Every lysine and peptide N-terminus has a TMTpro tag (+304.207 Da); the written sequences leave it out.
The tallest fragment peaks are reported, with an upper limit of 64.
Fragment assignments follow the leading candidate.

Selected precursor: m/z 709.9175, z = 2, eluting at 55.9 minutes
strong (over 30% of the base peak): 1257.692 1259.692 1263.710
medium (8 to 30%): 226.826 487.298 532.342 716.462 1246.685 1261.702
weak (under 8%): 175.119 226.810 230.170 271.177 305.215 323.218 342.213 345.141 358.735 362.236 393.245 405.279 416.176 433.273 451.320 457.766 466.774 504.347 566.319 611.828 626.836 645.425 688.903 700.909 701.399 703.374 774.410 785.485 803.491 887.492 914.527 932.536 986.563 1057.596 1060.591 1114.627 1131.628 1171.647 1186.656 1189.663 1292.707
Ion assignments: y1 +R (175.119), y4 +QAL (487.298), y6 +SE (703.374), y7 +A (774.410), y8 +L (887.492), y9 +V (986.563), y10 +A (1057.596), b1 +G (362.236), b2 +A (433.273), b3 +V (532.342), b4 +L (645.425), b5 +A (716.462), b6 +S (803.491), b7 +E (932.536), b8 +Q (1060.591), b9 +A (1131.628), y2-NH3 (271.177), y3-NH3 (342.213), b6-H2O (785.485), b7-H2O (914.527), a2 (405.279), a3 (504.347), prec-H2O^2 (700.909), prec-NH3^2 (701.399), internal-SEQ (345.141), internal-ASEQ (416.176), cleaved tag (305.215)
Candidate peptides:
- GAVLASEQALR | very strong
Mods: only the fixed ones | Elemental formula: C55[13C]7H108N16[15N]2O19 | Calculated mass: 1417.8214 Da | Intensity explained: 30% | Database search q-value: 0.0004 | Stretches of unproven order: none

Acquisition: The proteins underwent trypsin digestion. Data were collected on Orbitrap Fusion Lumos.